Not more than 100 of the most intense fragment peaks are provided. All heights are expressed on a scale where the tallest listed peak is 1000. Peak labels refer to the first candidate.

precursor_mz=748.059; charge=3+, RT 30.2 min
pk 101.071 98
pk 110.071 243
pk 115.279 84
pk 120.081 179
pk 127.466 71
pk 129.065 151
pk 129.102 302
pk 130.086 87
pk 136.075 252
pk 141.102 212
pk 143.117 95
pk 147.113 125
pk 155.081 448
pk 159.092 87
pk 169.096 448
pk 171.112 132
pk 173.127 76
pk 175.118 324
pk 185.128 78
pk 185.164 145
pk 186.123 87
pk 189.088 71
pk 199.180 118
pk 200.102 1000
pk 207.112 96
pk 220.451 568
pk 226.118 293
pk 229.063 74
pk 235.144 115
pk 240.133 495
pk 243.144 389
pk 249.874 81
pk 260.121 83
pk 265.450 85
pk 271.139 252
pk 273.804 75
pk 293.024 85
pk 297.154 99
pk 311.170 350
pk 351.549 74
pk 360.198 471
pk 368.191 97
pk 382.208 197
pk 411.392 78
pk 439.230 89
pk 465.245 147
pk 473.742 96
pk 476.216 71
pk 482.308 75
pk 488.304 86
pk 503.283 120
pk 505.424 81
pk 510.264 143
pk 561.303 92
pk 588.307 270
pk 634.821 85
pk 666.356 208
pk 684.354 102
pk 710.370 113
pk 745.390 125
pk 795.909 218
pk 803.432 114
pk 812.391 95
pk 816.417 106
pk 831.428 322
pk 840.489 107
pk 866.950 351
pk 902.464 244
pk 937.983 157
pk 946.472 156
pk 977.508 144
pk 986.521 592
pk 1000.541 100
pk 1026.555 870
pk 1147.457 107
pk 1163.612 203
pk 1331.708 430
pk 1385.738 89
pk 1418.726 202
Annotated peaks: 101.07 (a2+), 110.07 (imm H), 129.07 (b2+), 175.12 (y1+), 200.10 (b3+), 240.13 (internal AAP), 243.14 (a4+), 271.14 (b4+), 311.17 (internal AAAP), 360.20 (y3+), 368.19 (b5+), 382.21 (internal PAAAA), 439.23 (b6+), 510.26 (b7+), 588.31 (y5+), 745.39 (y14++), 795.91 (y15++), 831.43 (y16++), 866.95 (y17++), 902.46 (y18++), 937.98 (y19++), 977.51 (y20-H2O++), 986.52 (y20++), 1418.73 (y13+)
Match: GAAAPAAAATATPAHPIVDIN[+0.9840]GQR (0.95)
Modified residues: deamidation on N21
Elemental formula: C96H156N30O32
Bonds covered: 13 of 23
Neutral mass: 2241.155 Da
Order not fixed by the main ion series: G1-A2, T12-D19, I20-N21, G22-Q23

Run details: Conditions of this sample: organism: Homo sapiens; material: ancient dental calculus; protein fraction: insoluble (GuHCl). Proteolysis: trypsin.